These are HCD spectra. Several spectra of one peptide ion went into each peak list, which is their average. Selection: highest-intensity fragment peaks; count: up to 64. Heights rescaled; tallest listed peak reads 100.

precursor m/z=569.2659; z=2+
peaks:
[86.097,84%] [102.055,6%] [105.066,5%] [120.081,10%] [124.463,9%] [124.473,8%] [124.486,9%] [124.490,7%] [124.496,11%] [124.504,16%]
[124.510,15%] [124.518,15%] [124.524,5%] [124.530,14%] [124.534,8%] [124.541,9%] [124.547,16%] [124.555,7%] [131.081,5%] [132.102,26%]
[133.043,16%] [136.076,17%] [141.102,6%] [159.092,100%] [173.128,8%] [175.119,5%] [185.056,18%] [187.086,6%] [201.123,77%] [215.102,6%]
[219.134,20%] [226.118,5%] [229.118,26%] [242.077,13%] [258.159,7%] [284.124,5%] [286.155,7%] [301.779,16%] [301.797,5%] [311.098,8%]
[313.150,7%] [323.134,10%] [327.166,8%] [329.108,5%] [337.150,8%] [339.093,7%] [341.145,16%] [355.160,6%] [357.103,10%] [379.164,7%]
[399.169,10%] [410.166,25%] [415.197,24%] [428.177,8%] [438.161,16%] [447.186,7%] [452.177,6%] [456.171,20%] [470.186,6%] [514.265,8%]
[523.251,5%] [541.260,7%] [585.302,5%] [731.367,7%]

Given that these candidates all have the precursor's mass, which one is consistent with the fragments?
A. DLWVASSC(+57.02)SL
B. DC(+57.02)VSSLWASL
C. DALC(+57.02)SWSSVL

A fits best.

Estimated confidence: 99%
What each peak is:
imm L/I 86.10
y1 132.10
imm C(cam) 133.04
imm W 159.09
a2 201.12
y2 219.13
b2 229.12
int. WV-CO 258.16
int. WV 286.16
y3 379.16
b3 415.20
b4 514.27
b5 585.30